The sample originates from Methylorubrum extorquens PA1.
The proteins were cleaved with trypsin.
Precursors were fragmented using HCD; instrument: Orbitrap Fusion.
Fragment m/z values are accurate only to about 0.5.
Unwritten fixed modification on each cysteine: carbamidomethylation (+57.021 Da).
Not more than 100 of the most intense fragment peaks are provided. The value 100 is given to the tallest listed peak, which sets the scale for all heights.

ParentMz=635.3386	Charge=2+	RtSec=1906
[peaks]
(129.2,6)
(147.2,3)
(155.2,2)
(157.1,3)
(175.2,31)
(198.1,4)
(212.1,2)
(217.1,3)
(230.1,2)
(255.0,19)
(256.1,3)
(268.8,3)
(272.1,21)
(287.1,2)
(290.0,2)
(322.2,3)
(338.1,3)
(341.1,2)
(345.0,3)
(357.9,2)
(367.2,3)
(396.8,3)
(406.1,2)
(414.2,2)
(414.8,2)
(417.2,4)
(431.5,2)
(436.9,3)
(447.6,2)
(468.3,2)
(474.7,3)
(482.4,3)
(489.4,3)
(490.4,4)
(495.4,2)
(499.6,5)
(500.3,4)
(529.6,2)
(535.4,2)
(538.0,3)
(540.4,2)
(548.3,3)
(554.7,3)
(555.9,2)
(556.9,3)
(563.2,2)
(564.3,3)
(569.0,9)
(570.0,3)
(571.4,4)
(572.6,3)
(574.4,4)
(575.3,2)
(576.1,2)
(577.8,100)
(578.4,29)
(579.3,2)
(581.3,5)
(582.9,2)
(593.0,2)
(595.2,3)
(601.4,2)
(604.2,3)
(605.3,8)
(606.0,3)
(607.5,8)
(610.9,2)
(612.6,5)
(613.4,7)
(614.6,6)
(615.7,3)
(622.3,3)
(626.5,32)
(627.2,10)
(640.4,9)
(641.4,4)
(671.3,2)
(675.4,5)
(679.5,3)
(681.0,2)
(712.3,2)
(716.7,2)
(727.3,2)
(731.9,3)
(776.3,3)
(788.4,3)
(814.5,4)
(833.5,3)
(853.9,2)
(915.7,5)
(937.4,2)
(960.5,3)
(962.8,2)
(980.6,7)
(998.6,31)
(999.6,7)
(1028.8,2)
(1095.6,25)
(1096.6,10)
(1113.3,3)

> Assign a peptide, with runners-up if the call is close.
DRPLLTHFDR (secure, 99%)

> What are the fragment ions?
175.2 y1, 255.0 b2-NH3, 272.1 b2, 482.4 b4, 569.0 y9-H2O 2+, 574.4 y4, 575.3 y4 M+1, 577.8 y9 2+, 578.4 b5-NH3, 579.3 b5-NH3 M+1, 626.5 p-H2O 2+, 627.2 p-NH3 2+, 675.4 y5, 679.5 b6-NH3, 788.4 y6, 833.5 b7, 998.6 y8, 999.6 y8 M+1, 1095.6 b9, 1096.6 b9 M+1